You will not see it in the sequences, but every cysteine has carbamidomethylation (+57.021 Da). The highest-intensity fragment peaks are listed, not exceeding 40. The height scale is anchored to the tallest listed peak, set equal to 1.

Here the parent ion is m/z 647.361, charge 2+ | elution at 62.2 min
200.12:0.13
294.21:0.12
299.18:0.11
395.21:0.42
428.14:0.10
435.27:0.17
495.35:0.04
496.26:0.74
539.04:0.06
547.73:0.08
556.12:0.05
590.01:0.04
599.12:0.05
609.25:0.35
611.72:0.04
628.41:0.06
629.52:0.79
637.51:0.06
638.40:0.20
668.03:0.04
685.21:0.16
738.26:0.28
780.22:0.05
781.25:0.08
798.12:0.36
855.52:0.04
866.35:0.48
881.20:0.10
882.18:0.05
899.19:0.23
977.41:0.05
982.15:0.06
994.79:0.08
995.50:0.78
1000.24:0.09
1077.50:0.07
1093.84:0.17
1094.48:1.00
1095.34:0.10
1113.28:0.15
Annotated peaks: y2 (294.21); y3 (395.21); y4 (496.26); y5 (609.25); y6 (738.26); y7 (866.35); y8 (995.50); y9 (1094.48); y9(2+) (547.73); y10(2+) (611.72); b2 (200.12); b3 (299.18); b4 (428.14); b5 (556.12); b6 (685.21); b7 (798.12); b8 (899.19); b9 (1000.24); b10 (1113.28); y8-H2O (977.41); y9-NH3 (1077.50); b6-NH3 (668.03); b7-H2O (780.22); b7-NH3 (781.25); b8-H2O (881.20); parent-H2O(2+) (638.40); y9 M+1 (1095.34)
Peptide: AQVEQELTTLR[Label:13C(6)] (confidence 99%)
Molecular formula: C48[13C]6H94N16O20
Calculated monoisotopic mass: 1292.7032 Da
Matched intensity: 79%
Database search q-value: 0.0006
Neutral mass: 1292.707 Da
Stretches of unproven order: none

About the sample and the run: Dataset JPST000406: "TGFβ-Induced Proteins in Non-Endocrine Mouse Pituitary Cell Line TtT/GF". The sample is from Mus musculus. TtT/GF cells SILAC-labelled (light Arg/Lys vs 13C6 Arg/Lys); vehicle (light) mixed with TGFβ or SB431542 (heavy) samples; proteins fractionated into about 24 fractions; LC-MS/MS on LTQ Orbitrap. Sample details: strain: TtT/GF; material: cultured cells; silac mix: vehicle (light) and TGFβ (heavy); fraction: fraction 4. The proteins had been digested by trypsin. Acquisition was done on LTQ Orbitrap. Fragments were measured at unit resolution, so match them within 0.5 m/z.